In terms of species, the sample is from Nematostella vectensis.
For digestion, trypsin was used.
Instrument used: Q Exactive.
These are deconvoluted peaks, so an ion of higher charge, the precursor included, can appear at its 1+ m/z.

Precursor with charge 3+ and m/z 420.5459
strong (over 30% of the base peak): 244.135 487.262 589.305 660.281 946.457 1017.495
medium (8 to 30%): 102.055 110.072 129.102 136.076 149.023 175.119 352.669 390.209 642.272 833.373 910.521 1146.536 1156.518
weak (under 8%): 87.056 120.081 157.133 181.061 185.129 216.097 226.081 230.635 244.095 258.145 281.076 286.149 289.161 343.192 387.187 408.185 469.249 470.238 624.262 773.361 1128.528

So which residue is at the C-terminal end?
R, arginine.

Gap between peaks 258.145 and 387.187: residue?
The step is 129.042; glutamate (E) has residue mass 129.043 and matches it.

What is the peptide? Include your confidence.
1. KEEESGIPTNR, 0.99

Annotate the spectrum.
175.119: y1 +R; 289.161: y2 +N; 390.209: y3 +T; 487.262: y4 +P; 244.135: y4^2; 258.145: b2 +KE; 387.187: b3 +E; 660.281: b6 +ESG; 773.361: b7 +I; 469.249: y4-H2O; 470.238: y4-NH3; 642.272: b6-H2O; 216.097: internal TN; 87.056: immonium N; 102.055: immonium E